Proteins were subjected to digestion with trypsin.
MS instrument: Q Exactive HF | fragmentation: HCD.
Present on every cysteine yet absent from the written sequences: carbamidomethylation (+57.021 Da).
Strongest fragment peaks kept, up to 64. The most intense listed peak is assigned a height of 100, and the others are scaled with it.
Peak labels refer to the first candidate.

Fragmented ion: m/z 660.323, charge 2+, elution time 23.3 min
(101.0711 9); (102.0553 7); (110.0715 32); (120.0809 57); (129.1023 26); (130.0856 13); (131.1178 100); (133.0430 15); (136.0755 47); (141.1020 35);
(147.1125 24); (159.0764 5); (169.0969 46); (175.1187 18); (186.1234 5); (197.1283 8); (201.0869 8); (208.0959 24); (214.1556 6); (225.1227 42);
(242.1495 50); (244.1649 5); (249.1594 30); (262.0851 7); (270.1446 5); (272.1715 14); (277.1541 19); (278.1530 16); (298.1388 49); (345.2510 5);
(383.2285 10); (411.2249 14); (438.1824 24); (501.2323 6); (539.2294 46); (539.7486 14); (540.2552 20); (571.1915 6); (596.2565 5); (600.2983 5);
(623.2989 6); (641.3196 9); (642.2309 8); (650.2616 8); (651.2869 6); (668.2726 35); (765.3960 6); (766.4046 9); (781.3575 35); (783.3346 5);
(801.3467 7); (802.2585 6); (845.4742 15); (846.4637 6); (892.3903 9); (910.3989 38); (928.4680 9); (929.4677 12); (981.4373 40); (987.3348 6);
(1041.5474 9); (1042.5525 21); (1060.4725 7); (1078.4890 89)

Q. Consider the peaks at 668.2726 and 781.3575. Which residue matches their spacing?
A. A residue mass of 113.0841, that of leucine or isoleucine (L/I), matches the observed gap of 113.0849.

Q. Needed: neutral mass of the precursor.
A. 1318.631 Da [(m/z − 1.00728) × 2].

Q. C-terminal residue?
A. K, that is, lysine.

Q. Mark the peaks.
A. immonium Q = 101.0711, immonium E = 102.0553, y1-H2O = 129.1023, y1-NH3 = 130.0856, immonium C(cam) = 133.0430, y1 = 147.1125, a2 = 214.1556, b2-NH3 = 225.1227, b2 = 242.1495, y2 = 278.1530, int. PAE = 298.1388, int. PAEI = 411.2249, y3 = 438.1824, y4 = 539.2294, y9^2+ = 539.7486, y5-H2O = 650.2616, y5 = 668.2726, y6 = 781.3575, y7-H2O = 892.3903, y7 = 910.3989, y8 = 981.4373, y9-H2O = 1060.4725, y9 = 1078.4890

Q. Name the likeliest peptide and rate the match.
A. {"LQPAEIETCMK": "99%"}

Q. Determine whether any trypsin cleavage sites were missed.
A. None present.

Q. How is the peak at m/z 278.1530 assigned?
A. The ion at m/z 278.1530 is y2, corresponding to the last 2 residues (MK), charge 1+.

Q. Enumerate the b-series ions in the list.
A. b2.